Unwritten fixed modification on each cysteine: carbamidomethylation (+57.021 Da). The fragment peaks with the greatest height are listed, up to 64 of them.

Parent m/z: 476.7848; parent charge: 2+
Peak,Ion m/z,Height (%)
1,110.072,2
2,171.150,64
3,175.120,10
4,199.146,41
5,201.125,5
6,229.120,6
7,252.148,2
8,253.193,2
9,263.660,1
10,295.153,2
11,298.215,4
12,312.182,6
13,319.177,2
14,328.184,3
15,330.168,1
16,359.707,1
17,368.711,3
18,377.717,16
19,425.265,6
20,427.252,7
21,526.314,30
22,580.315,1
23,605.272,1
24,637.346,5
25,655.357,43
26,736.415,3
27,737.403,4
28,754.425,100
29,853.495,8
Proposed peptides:
#1 VVVETLHR - firm, 99%
PTMs: none
Formula: C42H73N13O12
Mass error: +5.1 ppm
Share of listed intensity explained: 96%
Order taken from the database: none
Assignments: 175.120 y_1, 312.182 y_2, 425.265 y_3, 526.314 y_4, 263.660 y_4^2+, 655.357 y_5, 328.184 y_5^2+, 754.425 y_6, 377.717 y_6^2+, 853.495 y_7, 199.146 b_2, 298.215 b_3, 295.153 y_2-NH3, 637.346 y_5-H2O, 319.177 y_5-H2O^2+, 736.415 y_6-H2O, 737.403 y_6-NH3, 368.711 y_6-H2O^2+, 171.150 a_2, 201.125 int(VE-CO), 229.120 int(VE), 330.168 int(VET), 110.072 Imm-H

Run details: Species of origin: Homo sapiens. Precursors were fragmented using HCD.